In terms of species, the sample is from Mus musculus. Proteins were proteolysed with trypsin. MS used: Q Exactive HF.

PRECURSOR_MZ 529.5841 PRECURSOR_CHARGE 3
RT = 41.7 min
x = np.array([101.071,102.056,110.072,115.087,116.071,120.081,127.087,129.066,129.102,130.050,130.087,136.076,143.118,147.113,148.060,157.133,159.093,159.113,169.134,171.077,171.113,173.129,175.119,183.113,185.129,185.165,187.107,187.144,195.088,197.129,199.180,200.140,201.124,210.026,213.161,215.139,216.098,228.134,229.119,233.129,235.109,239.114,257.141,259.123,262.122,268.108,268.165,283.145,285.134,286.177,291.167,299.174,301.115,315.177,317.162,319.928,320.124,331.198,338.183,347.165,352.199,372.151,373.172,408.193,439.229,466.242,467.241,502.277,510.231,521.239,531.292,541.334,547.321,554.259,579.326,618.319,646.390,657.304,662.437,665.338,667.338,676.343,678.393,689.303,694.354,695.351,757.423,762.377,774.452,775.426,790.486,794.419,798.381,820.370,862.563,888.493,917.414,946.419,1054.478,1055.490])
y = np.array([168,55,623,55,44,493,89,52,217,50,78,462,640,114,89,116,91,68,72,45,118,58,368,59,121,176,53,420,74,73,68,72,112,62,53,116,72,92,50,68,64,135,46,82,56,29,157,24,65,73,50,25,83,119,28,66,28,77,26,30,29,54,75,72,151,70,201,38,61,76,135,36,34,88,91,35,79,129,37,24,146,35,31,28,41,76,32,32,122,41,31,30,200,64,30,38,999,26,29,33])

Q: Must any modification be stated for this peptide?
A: No modifications to list.

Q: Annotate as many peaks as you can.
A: [(917.414, "y7"), (143.118, "a2"), (110.072, "immonium H"), (120.081, "immonium F"), (136.076, "immonium Y"), (175.119, "y1"), (657.304, "y5"), (171.113, "b2"), (408.193, "PYF internal"), (820.370, "y6"), (510.231, "y4"), (1055.490, "y8 13C"), (347.165, "y3"), (1054.478, "y8")]

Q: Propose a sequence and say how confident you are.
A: AVNTFHPYFYGDR (99%)